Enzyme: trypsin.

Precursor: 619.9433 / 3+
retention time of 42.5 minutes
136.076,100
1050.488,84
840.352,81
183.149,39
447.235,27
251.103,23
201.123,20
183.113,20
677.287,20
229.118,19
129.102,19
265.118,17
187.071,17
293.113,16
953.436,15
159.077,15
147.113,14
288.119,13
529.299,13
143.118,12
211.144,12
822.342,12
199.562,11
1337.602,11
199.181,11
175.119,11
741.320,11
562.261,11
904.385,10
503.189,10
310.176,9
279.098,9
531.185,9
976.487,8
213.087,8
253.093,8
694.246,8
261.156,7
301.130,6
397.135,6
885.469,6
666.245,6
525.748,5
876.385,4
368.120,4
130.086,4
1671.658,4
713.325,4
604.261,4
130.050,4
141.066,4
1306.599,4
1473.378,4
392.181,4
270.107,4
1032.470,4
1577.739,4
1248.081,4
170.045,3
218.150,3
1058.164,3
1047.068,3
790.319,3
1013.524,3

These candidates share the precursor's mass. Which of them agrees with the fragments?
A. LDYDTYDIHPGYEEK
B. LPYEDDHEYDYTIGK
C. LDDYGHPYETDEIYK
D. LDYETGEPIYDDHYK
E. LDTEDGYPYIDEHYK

Pick D, LDYETGEPIYDDHYK. The counts of b and y ions that match are 3 for A, 2 for B, 3 for C, 12 for D and 4 for E.

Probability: 99%
Interpreted peaks: 129.102 (y1-18); 130.086 (y1-17); 136.076 (immonium Y); 141.066 (int. TG-18); 147.113 (y1); 159.077 (int. TG); 183.149 (int. PI-28); 187.071 (int. GE); 201.123 (a2); 211.144 (int. PI); 229.118 (b2); 251.103 (int. DY-28); 253.093 (int. DH); 265.118 (int. YE-28); 270.107 (int. ETG-18); 279.098 (int. DY); 288.119 (int. ETG); 293.113 (int. YE); 301.130 (int. HY); 310.176 (y2); 368.120 (int. DDH); 392.181 (b3); 447.235 (y3); 525.748 (y8(2+)); 531.185 (int. YDDH); 562.261 (y4); 604.261 (b5-18); 677.287 (y5); 741.320 (int. PIYDDH); 790.319 (b7-18); 822.342 (y6-18); 840.352 (y6); 953.436 (y7); 1032.470 (y8-18); 1050.488 (y8); 1337.602 (y11)